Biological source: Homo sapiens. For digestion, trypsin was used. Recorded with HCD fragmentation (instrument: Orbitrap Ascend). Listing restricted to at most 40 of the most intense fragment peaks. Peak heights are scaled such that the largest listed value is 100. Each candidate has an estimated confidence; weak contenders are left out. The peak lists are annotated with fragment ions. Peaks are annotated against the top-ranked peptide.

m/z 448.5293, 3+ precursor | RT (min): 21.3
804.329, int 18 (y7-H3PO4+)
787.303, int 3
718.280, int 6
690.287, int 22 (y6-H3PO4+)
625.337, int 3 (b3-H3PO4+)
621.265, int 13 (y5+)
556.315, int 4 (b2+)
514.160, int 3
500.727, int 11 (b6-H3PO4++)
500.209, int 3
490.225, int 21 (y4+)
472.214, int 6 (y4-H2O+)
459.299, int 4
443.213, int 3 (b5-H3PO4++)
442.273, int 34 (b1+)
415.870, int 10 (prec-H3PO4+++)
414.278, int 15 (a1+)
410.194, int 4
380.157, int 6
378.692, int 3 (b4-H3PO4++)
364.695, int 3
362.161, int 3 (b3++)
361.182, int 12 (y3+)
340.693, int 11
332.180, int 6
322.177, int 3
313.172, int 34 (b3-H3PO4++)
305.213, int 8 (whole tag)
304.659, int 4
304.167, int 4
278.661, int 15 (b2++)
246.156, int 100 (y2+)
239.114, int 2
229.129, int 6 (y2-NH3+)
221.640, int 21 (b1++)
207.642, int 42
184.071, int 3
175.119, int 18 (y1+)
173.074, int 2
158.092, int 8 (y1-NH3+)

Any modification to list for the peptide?
Reportable modification: yes; a TMTpro tag on the N-terminus and phosphorylation on S3.

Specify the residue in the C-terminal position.
R, arginine.

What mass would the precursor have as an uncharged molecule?
From (m/z − 1.00728) × 3 we get 1342.566 Da.

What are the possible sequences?
[TMTpro]-HNS[Phospho]MEDAR, 99%

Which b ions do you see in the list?
b1, b2 and b3.

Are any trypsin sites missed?
None were missed.

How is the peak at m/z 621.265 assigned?
The signal at m/z 621.265 corresponds to y5+, namely the last 5 residues (MEDAR), charge 1+.